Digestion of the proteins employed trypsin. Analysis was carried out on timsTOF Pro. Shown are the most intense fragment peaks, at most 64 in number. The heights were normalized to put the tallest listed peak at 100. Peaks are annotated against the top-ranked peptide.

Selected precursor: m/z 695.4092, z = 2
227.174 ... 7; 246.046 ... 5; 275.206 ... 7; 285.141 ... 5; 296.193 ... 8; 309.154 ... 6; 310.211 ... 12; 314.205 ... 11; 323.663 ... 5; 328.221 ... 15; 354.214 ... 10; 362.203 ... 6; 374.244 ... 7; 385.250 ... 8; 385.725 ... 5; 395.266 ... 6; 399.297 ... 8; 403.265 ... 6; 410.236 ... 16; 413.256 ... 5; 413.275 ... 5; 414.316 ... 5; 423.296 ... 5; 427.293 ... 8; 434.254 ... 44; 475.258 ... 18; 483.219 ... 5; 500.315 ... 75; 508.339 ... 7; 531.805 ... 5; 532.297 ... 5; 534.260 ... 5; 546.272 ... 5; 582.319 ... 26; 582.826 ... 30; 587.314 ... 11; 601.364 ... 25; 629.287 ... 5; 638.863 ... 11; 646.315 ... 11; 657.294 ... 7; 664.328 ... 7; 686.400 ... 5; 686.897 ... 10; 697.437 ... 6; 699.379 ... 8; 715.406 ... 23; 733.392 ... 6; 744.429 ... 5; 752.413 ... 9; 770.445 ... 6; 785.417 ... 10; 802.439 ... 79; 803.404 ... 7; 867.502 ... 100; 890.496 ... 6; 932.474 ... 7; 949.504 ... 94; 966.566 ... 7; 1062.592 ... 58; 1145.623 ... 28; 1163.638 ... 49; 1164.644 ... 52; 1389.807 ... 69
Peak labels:
b2	227.17
y2	275.21
b3-H2O	310.21
b3	328.22
internal PQK	354.21
internal TLF	362.20
y3	403.27
b4-H2O	423.30
y8++	475.26
y4	500.32
y9++	531.81
y10++	582.32
y10++ M+1	582.83
y5	601.36
y11++	638.86
precursor-H2O++	686.40
precursor-NH3++	686.90
y6	715.41
y7-NH3	785.42
y7	802.44
b8	890.50
y8-NH3	932.47
y8	949.50
y9	1062.59
y10-H2O	1145.62
y10	1163.64
y10 M+1	1164.64
precursor	1389.81
Match: IITLFSNTPQKK
Probability correct: 99%
Modified residues: none
Chemical formula: C64H108N16O18
Theoretical neutral mass: 1388.8028 Da
Precursor error: +0.8 ppm
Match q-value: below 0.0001
Residues whose order the peaks leave open: none